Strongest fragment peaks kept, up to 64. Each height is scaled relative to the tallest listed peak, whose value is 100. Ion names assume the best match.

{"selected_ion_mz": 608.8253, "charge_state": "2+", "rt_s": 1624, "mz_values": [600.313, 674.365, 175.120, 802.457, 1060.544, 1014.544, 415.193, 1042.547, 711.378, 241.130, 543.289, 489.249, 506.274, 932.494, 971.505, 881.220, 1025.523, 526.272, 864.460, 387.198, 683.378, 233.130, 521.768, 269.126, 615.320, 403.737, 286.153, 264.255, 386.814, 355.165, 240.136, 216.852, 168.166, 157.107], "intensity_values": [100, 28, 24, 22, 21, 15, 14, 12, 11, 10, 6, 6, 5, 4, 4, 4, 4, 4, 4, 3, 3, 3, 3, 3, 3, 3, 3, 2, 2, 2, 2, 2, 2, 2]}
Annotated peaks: y1 +R at 175.120, y4 +PYA at 506.274, y6 +PA at 674.365, y7 +K at 802.457, y9 +EE at 1060.544, b2 +RE at 286.153, b3 +E at 415.193, b4 +K at 543.289, b6 +PA at 711.378, b8 +PY at 971.505, b9 +A at 1042.547, b9^2 at 521.768, y1-18 at 157.107, y4-17 at 489.249, b2-17 at 269.126, b4-17 at 526.272, b9-17 at 1025.523, a3 at 387.198, a9 at 1014.544, parent-17^2 at 600.313
Putative peptide: REEKPAPYAR
Assignment confidence: secure
Modified residues: none | Chemical formula: C53H85N17O16 | Calculated mass: 1215.6360 Da | Mass error: +0.0 ppm | Bonds covered: 7 of 9 | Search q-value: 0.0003 | Stretches of unproven order: P5-A6, P7-Y8

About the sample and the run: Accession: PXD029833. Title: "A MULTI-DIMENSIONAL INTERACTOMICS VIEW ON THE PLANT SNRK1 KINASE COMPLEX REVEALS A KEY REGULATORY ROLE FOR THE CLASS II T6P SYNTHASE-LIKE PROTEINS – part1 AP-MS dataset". Species sampled: Arabidopsis thaliana. The study maps the protein interaction landscape of the plant SnRK1 kinase complex in Arabidopsis. This part holds affinity purification–mass spectrometry runs of GSrhino-tagged SnRK1 subunits and interactors, expressed in cell cultures or seedlings, with some experiments using DSP cross-linking or digitonin. Digestion enzyme: trypsin.